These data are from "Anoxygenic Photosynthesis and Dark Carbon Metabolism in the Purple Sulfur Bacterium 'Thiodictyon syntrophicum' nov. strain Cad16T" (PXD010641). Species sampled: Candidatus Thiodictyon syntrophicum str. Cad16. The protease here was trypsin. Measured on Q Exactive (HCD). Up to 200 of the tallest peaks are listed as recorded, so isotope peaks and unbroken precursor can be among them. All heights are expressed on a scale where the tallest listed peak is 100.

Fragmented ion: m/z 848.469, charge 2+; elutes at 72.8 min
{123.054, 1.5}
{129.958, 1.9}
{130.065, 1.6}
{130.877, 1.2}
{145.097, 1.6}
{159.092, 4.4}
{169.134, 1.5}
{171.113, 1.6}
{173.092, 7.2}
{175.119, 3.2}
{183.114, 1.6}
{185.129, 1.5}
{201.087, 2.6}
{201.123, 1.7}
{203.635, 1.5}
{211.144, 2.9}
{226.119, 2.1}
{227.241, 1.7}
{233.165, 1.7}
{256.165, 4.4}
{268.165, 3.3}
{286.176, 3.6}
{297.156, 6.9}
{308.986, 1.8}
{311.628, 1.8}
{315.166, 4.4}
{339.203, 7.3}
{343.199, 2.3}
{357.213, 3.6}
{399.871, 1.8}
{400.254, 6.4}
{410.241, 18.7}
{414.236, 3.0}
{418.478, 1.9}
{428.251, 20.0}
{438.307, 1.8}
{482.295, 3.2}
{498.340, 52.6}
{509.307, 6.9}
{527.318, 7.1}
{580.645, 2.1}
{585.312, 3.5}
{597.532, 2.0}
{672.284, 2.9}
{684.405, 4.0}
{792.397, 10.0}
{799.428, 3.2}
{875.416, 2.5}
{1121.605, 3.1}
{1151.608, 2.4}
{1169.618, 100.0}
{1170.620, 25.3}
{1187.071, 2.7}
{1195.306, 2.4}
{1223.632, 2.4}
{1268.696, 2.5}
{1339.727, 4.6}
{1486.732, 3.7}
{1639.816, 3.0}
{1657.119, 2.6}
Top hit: TALAAVPTTADADPLLR
Estimated probability: 99%
Formula: C74H126N20O25
Theoretical neutral mass: 1694.9203 Da
Explained intensity: 76%
Cleavages seen: 9 of 16
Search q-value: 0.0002
Protein: Uncharacterized protein (THSYN_15395, A0A2K8U9C6)
Residues: 62-78
Taxon: Candidatus Thiodictyon
Neutral mass: 1694.923 Da
Explained peaks: 145.097 -> a2, 171.113 -> internal AV, 173.092 -> b2, 175.119 -> y1, 185.129 -> internal AL, 211.144 -> internal PL, 256.165 -> internal ALA, 268.165 -> b3-H2O, 286.176 -> b3, 339.203 -> b4-H2O, 357.213 -> b4, 400.254 -> a5, 410.241 -> b5-H2O, 428.251 -> b5, 498.340 -> y4, 509.307 -> b6-H2O, 527.318 -> b6, 585.312 -> y11++, 684.405 -> y6, 799.428 -> y7, 1151.608 -> y11-H2O, 1169.618 -> y11, 1170.620 -> y11 iso1, 1268.696 -> y12, 1339.727 -> y13